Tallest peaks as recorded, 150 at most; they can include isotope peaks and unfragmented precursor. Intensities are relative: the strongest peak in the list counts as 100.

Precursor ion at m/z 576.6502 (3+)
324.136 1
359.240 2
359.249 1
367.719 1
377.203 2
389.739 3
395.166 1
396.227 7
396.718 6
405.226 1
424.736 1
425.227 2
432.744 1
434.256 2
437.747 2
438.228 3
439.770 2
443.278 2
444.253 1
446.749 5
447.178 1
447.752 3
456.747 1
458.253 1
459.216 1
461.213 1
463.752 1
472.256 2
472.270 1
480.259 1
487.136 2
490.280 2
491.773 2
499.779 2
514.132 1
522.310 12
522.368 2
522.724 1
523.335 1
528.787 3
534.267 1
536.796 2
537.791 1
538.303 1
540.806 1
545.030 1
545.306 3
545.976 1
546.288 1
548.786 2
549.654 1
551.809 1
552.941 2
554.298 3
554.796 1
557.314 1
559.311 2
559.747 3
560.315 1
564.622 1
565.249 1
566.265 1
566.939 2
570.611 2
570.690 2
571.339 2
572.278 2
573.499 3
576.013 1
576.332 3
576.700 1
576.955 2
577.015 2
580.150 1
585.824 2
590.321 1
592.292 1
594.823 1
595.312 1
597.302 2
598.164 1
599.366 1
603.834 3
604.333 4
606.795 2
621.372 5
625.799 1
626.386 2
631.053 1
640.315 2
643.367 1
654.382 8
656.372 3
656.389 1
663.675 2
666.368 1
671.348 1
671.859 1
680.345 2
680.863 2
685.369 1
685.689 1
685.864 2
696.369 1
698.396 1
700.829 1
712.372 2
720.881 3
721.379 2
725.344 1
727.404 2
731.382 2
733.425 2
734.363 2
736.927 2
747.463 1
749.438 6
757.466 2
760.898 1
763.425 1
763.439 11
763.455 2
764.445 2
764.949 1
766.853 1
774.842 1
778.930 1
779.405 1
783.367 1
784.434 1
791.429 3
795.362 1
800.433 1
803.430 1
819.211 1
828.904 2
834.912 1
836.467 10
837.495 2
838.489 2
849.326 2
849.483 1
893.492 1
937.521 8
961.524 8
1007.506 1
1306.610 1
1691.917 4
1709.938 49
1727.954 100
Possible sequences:
#1 IRVNGGGHTSQVYAIR (confidence 99%)
Modified residues: none
Theoretical neutral mass: 1726.9227 Da
Matched intensity: 24%
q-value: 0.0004
Precursor neutral mass: 1726.929 Da
Assignments: y4 522.310; a8 763.439; y7 836.467; y8 937.521; b7 654.382; b8^2 396.227; y6 749.438; y5 621.372; b9^2 446.749; b12^2 isotope 604.333; b8 791.429; b11^2 554.298; y9-H2O^2 528.787; b12^2 603.834; b9-NH3^2 438.228; b14^2 720.881; y3 359.240; b14-NH3^2 712.372; a8 isotope 764.445; y13^2 680.345; b14^2 isotope 721.379; b11^2 isotope 554.796; y9^2 537.791; b13^2 685.369; y11^2 594.823; b12-NH3^2 595.312; y13-H2O^2 671.348

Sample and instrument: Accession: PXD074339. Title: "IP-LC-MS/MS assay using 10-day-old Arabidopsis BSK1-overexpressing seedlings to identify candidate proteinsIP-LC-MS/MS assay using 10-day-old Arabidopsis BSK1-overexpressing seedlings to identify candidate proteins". The material is from Arabidopsis thaliana. Sample conditions: material: seedlings; time: 10 days; extract: anti-GFP immunoprecipitation. Digested with trypsin. The instrument was timsTOF Pro, and the fragmentation method was CID.